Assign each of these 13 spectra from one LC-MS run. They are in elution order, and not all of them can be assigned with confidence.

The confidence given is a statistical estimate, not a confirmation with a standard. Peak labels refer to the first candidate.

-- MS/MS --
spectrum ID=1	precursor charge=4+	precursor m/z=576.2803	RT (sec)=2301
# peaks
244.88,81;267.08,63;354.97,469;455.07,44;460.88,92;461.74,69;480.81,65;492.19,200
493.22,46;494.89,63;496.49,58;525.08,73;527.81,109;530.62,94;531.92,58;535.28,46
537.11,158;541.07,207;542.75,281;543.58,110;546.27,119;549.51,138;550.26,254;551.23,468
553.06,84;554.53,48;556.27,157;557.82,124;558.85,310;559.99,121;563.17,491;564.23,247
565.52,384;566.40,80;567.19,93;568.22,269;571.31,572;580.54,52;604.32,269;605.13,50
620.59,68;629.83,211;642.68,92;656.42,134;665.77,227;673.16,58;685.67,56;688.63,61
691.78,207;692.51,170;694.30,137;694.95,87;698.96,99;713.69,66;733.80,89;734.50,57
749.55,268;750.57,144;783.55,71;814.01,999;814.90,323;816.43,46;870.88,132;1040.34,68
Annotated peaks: y9++ at 460.88 | y5 at 492.19 | y5 M+1 at 493.22 | b8++ at 535.28 | b4 at 541.07 | y11++ at 553.06 | y6 at 563.17 | b15+++ at 604.32 | b10++ at 656.42 | b11++ at 691.78 | b12++ at 749.55 | b13++ at 814.01 | b14++ at 870.88
Leading candidate: [+57.0215]-RQAQQERDELADEIANSSGK
Estimated confidence: 0.65
Also possible: none of these (0.35)

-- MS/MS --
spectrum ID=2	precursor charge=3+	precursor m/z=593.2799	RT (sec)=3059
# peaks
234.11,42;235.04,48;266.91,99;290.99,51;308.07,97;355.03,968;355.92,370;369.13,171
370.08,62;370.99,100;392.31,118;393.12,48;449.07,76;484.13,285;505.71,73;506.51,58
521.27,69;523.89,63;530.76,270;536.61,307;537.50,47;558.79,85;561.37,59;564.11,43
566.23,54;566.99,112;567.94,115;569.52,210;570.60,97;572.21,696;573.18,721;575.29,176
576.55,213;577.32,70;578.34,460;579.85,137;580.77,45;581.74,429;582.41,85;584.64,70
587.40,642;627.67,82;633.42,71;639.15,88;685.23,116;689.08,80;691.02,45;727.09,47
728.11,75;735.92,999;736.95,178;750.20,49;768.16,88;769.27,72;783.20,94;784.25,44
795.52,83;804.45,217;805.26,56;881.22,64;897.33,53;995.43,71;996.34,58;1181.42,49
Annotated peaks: b2 at 308.07 | y3 at 369.13 | y6++ at 392.31 | y4 at 484.13 | y8++ at 505.71 | y13+++ at 536.61 | b9-H2O++ at 582.41 | precursor-H2O+++ at 587.40 | y10++ at 627.67 | b5 or b10-H2O++ at 639.15 | y11++ at 685.23 | y12++ at 735.92 | b6 at 768.16 | y6 at 783.20 | y6 M+1 at 784.25 | y13-H2O++ at 795.52 | y13++ at 804.45 | b7 at 881.22 | y7 at 897.33 | b8 at 995.43 | b9 at 1181.42
Leading candidate: [+57.0215]-LHTDDELNWLDHGR
Estimated confidence: 0.85
Also possible: none of these (0.15)

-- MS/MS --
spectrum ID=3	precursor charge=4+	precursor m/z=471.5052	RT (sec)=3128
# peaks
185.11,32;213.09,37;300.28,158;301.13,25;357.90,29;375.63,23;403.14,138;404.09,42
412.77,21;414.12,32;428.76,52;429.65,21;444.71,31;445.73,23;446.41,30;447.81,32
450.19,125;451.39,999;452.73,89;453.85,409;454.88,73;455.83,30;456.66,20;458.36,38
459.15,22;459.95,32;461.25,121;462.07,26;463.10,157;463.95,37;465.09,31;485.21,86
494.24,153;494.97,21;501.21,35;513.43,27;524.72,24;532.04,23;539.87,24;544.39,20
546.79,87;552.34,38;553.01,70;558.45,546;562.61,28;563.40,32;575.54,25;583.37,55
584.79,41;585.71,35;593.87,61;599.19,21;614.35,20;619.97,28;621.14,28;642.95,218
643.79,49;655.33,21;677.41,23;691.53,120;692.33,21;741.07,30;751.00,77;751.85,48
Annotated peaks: none
Leading candidate: none found

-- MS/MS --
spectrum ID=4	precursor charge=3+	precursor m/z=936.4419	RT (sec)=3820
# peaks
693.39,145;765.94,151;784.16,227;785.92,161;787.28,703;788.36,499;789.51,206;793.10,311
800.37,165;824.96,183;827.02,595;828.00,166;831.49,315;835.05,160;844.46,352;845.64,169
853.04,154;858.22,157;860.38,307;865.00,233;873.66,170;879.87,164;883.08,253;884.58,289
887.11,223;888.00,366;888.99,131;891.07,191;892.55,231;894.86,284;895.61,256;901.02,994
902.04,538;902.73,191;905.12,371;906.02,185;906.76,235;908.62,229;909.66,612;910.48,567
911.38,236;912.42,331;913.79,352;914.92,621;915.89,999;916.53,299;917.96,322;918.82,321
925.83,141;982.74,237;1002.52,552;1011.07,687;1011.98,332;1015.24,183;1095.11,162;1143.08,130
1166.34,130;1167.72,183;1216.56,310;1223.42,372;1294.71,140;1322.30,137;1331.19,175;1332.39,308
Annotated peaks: y7 at 787.28 | b14++ at 793.10 | y16++ at 912.42 | y8 at 916.53 | b17++ at 1011.07 | b19++ at 1095.11 | y10 at 1223.42 | y11 at 1294.71 | b23++ or y23-H2O++ at 1331.19
Leading candidate: [+57.0215]-AYHEQLSVAEITNAC[+57.0215]FEPANQMVK
Estimated confidence: 0.20
Also possible: AYHEQLSVAE[+57.0215]ITNAC[+57.0215]FEPANQMVK (0.10); AYH[+57.0215]EQLSVAEITNAC[+57.0215]FEPANQMVK (0.05); none of these (0.65)

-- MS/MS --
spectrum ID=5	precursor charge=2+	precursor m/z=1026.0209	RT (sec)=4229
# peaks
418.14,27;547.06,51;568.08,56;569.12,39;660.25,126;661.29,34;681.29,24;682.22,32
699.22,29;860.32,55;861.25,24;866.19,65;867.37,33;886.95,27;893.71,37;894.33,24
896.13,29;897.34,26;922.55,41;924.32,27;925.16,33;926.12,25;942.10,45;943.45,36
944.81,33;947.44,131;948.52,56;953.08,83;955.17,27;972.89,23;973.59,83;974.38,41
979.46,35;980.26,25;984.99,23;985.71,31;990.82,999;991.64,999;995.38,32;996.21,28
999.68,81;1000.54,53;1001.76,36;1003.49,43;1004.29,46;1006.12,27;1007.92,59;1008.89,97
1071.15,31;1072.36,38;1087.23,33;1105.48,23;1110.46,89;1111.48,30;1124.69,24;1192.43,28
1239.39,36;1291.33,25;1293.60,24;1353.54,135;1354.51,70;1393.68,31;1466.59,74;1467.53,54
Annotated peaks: y13-H2O++ at 660.25 | b8 at 943.45 | y10 at 979.46 | y14 at 1466.59 | y14 M+1 at 1467.53
Leading candidate: [+57.0215]-SLLTLEDNELGSGNFGTVK
Estimated confidence: 0.40
Also possible: none of these (0.60)

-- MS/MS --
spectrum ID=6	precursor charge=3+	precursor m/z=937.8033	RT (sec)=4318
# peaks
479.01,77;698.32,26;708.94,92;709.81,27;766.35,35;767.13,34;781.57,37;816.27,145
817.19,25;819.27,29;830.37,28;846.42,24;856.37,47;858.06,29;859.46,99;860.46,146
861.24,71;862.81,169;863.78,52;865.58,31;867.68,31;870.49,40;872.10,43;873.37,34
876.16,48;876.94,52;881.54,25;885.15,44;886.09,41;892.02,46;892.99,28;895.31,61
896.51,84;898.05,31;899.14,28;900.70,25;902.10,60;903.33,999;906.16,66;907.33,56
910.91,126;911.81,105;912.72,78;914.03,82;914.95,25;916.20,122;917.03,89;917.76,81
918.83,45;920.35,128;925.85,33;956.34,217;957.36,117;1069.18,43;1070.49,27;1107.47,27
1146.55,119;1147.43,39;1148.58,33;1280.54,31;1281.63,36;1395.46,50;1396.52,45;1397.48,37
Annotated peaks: y12++ at 708.94 | y7 at 859.46 | b14-H2O++ at 862.81 | b14++ at 872.10 | y8 at 956.34 | y8 M+1 at 957.36 | b19-H2O++ at 1146.55 | b10 at 1280.54
Leading candidate: [+57.0215]-YYLNDLDRVADPSYLPTQQDVLR
Estimated confidence: 0.30
Also possible: none of these (0.70)

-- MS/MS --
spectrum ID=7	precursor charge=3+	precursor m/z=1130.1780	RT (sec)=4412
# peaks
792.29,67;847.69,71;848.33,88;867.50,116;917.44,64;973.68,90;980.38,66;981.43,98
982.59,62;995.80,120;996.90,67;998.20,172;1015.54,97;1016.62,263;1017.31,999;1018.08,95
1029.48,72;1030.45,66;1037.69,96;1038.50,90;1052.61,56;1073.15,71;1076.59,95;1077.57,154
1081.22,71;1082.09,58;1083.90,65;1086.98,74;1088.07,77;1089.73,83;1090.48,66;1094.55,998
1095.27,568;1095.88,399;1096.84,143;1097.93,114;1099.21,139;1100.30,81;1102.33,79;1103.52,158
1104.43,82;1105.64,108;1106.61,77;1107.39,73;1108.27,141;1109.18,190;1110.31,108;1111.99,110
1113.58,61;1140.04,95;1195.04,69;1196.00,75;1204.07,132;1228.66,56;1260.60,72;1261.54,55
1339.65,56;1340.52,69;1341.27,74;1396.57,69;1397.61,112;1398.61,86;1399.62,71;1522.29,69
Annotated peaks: y7 at 792.29 | y18++ at 867.50 | y20++ at 973.68 | y9 at 980.38 | b8 at 981.43 | b8 M+1 at 982.59 | b17++ at 995.80 | b18-H2O++ at 1015.54 | y21++ at 1037.69 | y23++ at 1140.04 | b23++ or y24++ at 1204.07 | y14 at 1339.65 | y15 at 1396.57 | y27++ at 1397.61
Leading candidate: ESESC[+57.0215]DC[+57.0215]LQGFQIVHSLGGGTGSGMGTLLM[+15.9949]NK at M+2
Estimated confidence: 0.55
Also possible: ESESC[+57.0215]DC[+57.0215]LQGFQIVHSLGGGTGSGM[+15.9949]GTLLMNK at M+2 (0.30)

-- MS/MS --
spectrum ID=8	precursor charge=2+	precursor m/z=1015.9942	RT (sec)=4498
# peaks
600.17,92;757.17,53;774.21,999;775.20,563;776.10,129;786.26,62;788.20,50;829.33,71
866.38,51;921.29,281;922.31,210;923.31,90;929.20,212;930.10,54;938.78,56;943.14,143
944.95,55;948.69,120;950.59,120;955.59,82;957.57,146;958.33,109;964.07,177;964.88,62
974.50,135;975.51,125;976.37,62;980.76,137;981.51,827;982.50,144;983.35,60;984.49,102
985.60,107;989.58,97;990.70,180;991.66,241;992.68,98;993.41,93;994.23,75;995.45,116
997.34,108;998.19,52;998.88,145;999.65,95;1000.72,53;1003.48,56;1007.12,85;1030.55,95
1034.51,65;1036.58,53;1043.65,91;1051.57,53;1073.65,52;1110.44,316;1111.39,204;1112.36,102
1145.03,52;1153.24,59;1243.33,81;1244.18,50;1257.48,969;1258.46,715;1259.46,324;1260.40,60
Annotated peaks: y8-NH3 at 757.17 | y8 at 774.21 | y8 M+1 at 775.20 | y9 at 921.29 | y9 M+1 at 922.31 | b8 at 997.34 | b8 M+1 at 998.19 | precursor-H2O++ at 1007.12 | y10 at 1034.51 | b9 at 1110.44 | b9 M+1 at 1111.39 | b10 at 1257.48 | b10 M+1 at 1258.46
Leading candidate: [+57.0215]-FLLDHQGELFPSTDAQGV
Estimated confidence: 0.30
Also possible: none of these (0.70)

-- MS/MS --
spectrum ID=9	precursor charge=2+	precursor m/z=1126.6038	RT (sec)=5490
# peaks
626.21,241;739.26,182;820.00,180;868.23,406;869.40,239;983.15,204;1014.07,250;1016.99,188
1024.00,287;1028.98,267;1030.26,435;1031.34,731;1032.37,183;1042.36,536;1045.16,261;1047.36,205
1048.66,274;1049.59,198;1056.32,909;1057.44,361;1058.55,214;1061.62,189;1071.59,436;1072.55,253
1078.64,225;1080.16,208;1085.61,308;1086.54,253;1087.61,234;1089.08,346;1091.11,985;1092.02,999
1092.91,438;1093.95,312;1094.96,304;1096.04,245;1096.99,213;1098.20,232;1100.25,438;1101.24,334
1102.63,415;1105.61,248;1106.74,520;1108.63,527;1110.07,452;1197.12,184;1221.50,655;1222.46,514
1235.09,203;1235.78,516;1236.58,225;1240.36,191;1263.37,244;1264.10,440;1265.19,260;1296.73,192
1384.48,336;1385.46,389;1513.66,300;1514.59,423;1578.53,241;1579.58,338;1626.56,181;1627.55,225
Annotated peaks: b6 at 626.21 | b7 at 739.26 | b8 at 868.23 | b8 M+1 at 869.40 | b9 at 1031.34 | b9 M+1 at 1032.37 | y18++ at 1048.66 | y10 at 1221.50 | y10 M+1 at 1222.46 | y11 at 1384.48 | y12 at 1513.66 | y13 at 1626.56 | y13 M+1 at 1627.55
Leading candidate: [+57.0215]-VPTTGIIEYPFDLQSVIFR
Estimated confidence: 0.35
Also possible: none of these (0.65)

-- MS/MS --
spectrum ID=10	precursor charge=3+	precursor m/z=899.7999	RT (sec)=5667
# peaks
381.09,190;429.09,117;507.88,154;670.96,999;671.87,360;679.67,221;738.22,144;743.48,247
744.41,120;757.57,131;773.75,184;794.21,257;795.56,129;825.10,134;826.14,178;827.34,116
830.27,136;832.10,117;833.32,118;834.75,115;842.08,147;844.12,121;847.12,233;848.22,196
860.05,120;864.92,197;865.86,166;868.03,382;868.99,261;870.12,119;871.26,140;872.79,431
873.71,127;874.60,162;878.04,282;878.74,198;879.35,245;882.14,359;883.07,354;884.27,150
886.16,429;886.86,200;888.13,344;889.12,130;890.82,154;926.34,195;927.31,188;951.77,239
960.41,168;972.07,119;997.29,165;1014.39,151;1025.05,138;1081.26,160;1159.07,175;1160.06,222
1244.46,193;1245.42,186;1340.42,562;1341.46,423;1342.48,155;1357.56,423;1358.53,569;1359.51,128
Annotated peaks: none
Leading candidate: unidentified

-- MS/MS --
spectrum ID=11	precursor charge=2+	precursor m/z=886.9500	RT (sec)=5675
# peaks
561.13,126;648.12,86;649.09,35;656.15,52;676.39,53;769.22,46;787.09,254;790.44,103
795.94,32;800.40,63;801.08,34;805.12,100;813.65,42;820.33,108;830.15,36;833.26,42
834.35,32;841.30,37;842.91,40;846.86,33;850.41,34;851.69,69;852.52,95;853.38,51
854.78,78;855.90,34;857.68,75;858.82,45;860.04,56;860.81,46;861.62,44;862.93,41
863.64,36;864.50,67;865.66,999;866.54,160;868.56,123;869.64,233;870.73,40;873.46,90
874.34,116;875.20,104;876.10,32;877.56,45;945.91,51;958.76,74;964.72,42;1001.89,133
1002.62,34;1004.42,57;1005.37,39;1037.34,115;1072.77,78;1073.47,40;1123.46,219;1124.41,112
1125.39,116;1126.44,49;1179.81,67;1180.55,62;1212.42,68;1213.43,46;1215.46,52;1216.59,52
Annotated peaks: y5 at 561.13 | y6 at 648.12 | y6 M+1 at 649.09 | b6 at 656.15 | b7 at 769.22 | y9 at 1004.42 | y9 M+1 at 1005.37 | b10 at 1125.39 | b10 M+1 at 1126.44 | b11 at 1212.42 | b11 M+1 at 1213.43
Leading candidate: [+57.0215]-DAILDALENLSGDELK
Estimated confidence: 0.40
Also possible: none of these (0.60)

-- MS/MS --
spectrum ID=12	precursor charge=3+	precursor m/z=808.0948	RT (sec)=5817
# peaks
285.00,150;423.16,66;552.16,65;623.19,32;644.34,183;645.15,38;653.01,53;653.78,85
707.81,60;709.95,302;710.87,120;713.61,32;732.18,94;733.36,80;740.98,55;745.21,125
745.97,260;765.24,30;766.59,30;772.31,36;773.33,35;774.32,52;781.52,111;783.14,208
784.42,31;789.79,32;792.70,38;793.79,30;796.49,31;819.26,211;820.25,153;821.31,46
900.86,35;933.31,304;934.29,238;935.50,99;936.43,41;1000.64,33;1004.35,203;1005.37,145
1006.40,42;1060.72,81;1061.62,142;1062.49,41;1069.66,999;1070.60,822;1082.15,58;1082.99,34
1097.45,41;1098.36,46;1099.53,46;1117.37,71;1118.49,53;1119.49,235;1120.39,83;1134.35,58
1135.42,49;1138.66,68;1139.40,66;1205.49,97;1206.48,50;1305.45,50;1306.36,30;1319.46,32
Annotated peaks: b3 at 285.00 | y3 at 423.16 | y4 at 552.16 | y5 at 623.19 | b12-H2O++ or b6 at 644.34 | b12++ at 653.78 | b13++ at 709.95 | b14++ at 745.21 | b7 at 772.31 | y7 at 819.26 | y8 at 933.31 | y9 at 1004.35 | y9 M+1 at 1005.37 | y19++ at 1069.66 | y10-H2O at 1099.53 | y10 at 1117.37 | y10 M+1 at 1118.49 | y20++ at 1119.49 | b21++ at 1138.66 | b12 at 1305.45 | b12 M+1 at 1306.36
Leading candidate: [+57.0215]-GAVPYVQAFDSLLANPVAEYLK
Estimated confidence: 0.70
Also possible: none of these (0.30)

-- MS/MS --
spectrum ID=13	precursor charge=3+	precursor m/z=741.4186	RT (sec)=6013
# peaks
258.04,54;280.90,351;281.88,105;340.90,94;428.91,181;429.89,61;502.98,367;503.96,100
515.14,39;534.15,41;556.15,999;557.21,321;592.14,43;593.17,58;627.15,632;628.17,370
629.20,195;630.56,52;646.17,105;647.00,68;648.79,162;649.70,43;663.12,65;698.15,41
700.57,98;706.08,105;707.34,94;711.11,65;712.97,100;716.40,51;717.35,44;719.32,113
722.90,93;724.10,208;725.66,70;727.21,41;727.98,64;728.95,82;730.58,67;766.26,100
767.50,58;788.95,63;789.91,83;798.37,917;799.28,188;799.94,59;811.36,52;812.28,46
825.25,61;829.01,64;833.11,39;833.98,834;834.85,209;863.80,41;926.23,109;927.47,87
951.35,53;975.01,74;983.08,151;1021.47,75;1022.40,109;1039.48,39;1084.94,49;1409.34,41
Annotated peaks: b2 at 258.04 | b5-H2O at 515.14 | y5 at 556.15 | y5 M+1 at 557.21 | b11++ at 592.14 | y6 at 627.15 | b6 at 646.17 | b12++ at 648.79 | b13++ at 706.08 | y15++ at 788.95 | b15++ at 798.37 | y8 at 811.36 | b16++ at 833.98 | y9 at 926.23 | b19++ at 975.01 | y19++ at 983.08 | y10-H2O at 1021.47 | y10-NH3 at 1022.40
Leading candidate: [+57.0215]-SISTSLPVLDLIDAIAPNAVR
Estimated confidence: 0.35
Also possible: none of these (0.65)

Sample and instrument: The digestion used trypsin. Fragment ions were generated by CID. Fragment tolerance: 0.5 m/z.